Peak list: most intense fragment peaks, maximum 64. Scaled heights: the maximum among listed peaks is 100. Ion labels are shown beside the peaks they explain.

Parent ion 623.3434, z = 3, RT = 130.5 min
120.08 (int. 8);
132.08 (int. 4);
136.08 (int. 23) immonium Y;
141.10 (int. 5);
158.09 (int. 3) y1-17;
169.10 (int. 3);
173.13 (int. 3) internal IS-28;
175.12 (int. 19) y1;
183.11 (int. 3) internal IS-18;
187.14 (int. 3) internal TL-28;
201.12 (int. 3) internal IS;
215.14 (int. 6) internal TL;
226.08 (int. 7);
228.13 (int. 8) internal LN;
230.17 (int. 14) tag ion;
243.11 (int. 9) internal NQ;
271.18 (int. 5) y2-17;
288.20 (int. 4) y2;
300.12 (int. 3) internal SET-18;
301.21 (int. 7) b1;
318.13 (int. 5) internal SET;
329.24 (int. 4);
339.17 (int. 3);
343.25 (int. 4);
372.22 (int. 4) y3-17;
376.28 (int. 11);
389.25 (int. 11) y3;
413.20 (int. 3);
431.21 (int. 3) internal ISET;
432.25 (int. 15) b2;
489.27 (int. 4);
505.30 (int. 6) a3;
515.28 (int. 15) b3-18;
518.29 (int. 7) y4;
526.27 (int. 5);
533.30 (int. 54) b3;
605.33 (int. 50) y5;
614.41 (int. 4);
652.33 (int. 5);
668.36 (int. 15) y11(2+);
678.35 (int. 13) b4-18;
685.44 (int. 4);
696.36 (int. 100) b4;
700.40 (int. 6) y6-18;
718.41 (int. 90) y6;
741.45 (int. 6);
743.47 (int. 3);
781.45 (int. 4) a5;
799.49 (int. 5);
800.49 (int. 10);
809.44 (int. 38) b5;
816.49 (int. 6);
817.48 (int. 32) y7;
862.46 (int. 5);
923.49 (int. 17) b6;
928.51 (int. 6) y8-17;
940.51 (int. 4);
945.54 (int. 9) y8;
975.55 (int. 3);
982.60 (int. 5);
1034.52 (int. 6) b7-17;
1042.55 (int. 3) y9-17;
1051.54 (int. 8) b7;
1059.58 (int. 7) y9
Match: (tmt)-AMTYLNQVISETLR
Estimated confidence: 99%
Chemical formula: C79[13C]4H139N20[15N]O25S | Theoretical neutral mass: 1867.0076 Da | Error: +0.4 ppm | Share of listed intensity explained: 84% | Bond coverage: 13 of 13 | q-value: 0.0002 | Source protein: Cytochrome P450 6a2 (Cyp6a2, P33270) | Protein's organism: Drosophila melanogaster | Precursor neutral mass: 1867.008 Da

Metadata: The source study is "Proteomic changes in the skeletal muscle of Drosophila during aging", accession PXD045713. The sample under study is from Drosophila melanogaster. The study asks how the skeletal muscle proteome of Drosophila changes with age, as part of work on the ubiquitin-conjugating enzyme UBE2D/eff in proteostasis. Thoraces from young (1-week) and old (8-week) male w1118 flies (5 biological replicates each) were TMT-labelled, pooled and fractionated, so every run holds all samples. Enzymatic digestion was performed using trypsin. The mass spectrometer used was Orbitrap Fusion, with HCD as the fragmentation method.